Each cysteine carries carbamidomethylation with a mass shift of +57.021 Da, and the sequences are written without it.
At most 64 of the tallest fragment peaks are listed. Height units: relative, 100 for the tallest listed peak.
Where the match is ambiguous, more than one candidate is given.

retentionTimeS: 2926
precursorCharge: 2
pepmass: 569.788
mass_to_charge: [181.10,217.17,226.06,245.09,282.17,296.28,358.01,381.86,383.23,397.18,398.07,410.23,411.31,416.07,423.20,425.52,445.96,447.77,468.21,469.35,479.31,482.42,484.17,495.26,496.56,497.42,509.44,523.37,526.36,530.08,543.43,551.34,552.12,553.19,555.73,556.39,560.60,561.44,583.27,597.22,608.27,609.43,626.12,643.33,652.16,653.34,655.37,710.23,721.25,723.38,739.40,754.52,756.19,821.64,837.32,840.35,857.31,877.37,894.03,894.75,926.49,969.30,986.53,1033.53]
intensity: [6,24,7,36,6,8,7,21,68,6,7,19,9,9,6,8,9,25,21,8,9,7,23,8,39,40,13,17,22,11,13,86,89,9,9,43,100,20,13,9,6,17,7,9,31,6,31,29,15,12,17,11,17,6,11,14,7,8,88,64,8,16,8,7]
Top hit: DEGNNLLTEK[Label:13C(6)], 99%
Modifications: a heavy SILAC label on K10 | Molecular formula: C40[13C]6H77N13O20 | Matched intensity: 41% | Cleavages seen: 8 of 9 | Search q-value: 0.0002
Matched peaks: 217.17 (a2) | 245.09 (b2) | 282.17 (y2) | 296.28 (y5-H2O^2) | 383.23 (y3) | 398.07 (b4-H2O) | 416.07 (b4) | 447.77 (y8^2) | 479.31 (y4-NH3) | 496.56 (y4) | 530.08 (b5) | 560.60 (parent-H2O^2) | 609.43 (y5) | 626.12 (b6-NH3) | 643.33 (b6) | 723.38 (y6) | 739.40 (b7-NH3) | 756.19 (b7) | 837.32 (y7) | 840.35 (b8-NH3) | 857.31 (b8) | 894.75 (y8) | 969.30 (b9-NH3) | 986.53 (b9)

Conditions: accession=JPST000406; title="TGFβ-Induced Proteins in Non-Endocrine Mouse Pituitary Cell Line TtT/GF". Species: Mus musculus. Digestion was done with trypsin. Instrument = LTQ Orbitrap. Low-resolution MS/MS; allow 0.5 m/z on fragment masses.